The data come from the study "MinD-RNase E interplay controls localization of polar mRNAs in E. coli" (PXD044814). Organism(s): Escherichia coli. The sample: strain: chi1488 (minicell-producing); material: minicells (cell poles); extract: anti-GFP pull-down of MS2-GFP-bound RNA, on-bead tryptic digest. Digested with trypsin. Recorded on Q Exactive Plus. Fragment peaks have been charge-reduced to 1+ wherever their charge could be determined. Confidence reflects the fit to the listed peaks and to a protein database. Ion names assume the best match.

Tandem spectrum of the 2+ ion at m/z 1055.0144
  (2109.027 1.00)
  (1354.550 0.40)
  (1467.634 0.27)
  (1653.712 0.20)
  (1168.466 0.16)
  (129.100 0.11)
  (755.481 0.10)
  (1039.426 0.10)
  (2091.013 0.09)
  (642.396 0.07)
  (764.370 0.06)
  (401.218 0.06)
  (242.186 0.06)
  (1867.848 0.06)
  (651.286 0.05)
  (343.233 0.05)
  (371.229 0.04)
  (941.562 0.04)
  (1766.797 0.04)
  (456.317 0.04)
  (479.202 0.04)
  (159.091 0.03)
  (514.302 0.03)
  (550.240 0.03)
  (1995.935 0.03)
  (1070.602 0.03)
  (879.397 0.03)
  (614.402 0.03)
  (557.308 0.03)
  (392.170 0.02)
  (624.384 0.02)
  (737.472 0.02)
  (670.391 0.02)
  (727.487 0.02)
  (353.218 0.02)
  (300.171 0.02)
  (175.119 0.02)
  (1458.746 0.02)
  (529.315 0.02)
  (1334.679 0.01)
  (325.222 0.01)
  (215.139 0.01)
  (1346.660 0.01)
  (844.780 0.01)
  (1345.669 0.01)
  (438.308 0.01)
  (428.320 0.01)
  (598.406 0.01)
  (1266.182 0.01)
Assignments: 175.119 -> y1 | 1867.848 -> y16 | 242.186 -> b2 | 371.229 -> b3 | 353.218 -> b3-H2O | 343.233 -> a3 | 2109.027 -> precursor
Putative peptide: KLEQQQANAEPEEQVDPR
Reliability: tentative
Observed mass: 2108.014 Da